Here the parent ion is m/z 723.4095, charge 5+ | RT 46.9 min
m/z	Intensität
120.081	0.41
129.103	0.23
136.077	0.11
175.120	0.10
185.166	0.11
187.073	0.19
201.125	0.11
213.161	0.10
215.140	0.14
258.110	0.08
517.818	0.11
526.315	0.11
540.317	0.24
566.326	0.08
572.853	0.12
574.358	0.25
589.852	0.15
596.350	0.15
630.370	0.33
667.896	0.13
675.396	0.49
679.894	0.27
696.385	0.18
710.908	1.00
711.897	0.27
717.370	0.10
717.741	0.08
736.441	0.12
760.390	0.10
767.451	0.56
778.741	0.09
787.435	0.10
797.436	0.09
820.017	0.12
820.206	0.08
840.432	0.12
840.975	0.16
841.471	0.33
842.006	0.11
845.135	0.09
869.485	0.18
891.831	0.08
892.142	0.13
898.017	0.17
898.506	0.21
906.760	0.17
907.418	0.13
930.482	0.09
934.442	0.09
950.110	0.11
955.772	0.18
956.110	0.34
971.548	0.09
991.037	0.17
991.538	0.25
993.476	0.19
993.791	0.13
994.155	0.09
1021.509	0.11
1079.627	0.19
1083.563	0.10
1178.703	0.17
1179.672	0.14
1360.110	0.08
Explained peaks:
175.12 → y1 +R
517.82 → y9++
574.36 → y10++ +I
675.40 → y12++ +SD
710.91 → y13++ +A
767.45 → y14++ +L
840.98 → y15++ +F
898.02 → y16++ +N
991.04 → y18++ +GE
213.16 → b2 +LV
869.49 → b8
1079.63 → b10 +PL
540.32 → b10++
1178.70 → b11 +V
589.85 → b11++
667.90 → b13++ +VG
185.17 → a2
187.07 → internal GE
120.08 → imm(F)
991.54 → y18++ M+1
Sequence: LVAVRQDSPLVVGLGQGENFLASDIPALLAHTRR (probable)
Mods: none; Chemical formula: C160H266N48O47; Share of listed intensity explained: 45%; Cleavages seen: 14 of 33; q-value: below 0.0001; Protein: Glutamine--fructose-6-phosphate aminotransferase [isomerizing] (glmS, A0A1M6E4Q7); Residues: 169-202; Measured neutral mass: 3612.011 Da; Residues the ladder does not order: L1-V2, A3-S8, P9-L10, V12-G13, L14-Q16, G17-E18, S23-D24, P26-R33

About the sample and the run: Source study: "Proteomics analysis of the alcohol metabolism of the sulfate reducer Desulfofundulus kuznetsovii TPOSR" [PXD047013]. The sample comes from Desulfofundulus sp. TPOSR. Proteolysis was carried out with trypsin. Setup: Orbitrap Exploris 480, HCD.